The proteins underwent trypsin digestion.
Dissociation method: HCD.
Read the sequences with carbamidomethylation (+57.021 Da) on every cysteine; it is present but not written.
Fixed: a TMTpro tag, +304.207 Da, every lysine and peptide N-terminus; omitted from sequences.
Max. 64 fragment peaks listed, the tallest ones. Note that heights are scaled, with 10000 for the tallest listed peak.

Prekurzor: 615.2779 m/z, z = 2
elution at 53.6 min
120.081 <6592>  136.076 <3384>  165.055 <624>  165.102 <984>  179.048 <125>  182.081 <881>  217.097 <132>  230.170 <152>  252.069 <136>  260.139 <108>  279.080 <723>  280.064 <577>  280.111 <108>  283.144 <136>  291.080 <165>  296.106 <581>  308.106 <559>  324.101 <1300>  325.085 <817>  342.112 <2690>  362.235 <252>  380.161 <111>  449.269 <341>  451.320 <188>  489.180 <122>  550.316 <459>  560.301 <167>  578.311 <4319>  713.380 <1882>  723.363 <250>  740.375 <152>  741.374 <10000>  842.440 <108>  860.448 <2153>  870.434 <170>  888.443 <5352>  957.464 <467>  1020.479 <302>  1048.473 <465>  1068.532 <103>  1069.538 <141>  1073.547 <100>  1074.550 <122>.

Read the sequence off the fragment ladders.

Given a precursor m/z of 615.2779 and a charge of 2+, the neutral mass equals 1228.541 Da.

y ladder (C-terminus first), start = water + proton (19.018):
y1 182.081: +163.063 = Y
y2 342.112: +160.031 = C(+57.02)
y3 489.180: +147.068 = F
Difference between MH+ and the last y ion: 740.37 = a gap, not read here

Stepping through the b ions from the N-terminus, beginning from a proton (1.007):
b1 362.235: +361.228 = G with the terminal +304.21
b2 449.269: +87.034 = S
b3 578.311: +129.042 = E
b4 741.374: +163.063 = Y
b5 888.443: +147.069 = F
b6 1048.473: +160.030 = C(+57.02)
Subtract the last b ion from the whole peptide (MH+, less water): 163.06 = Y

GSEYFCY matches; calculated mass 1228.540 Da.

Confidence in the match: near certain
Fragment assignments: b4 741.374, immonium F 120.081, b5 888.443, b3 578.311, immonium Y 136.076, y2 342.112, a5 860.448, a4 713.380, y2-H2O 324.101, y1 182.081, int FC 308.106, b6 1048.473, a3 550.316, b2 449.269, a6 1020.479, b1 362.235, b4-H2O 723.363, b5-H2O 870.434, b3-H2O 560.301, y3 489.180, int FC-CO 280.111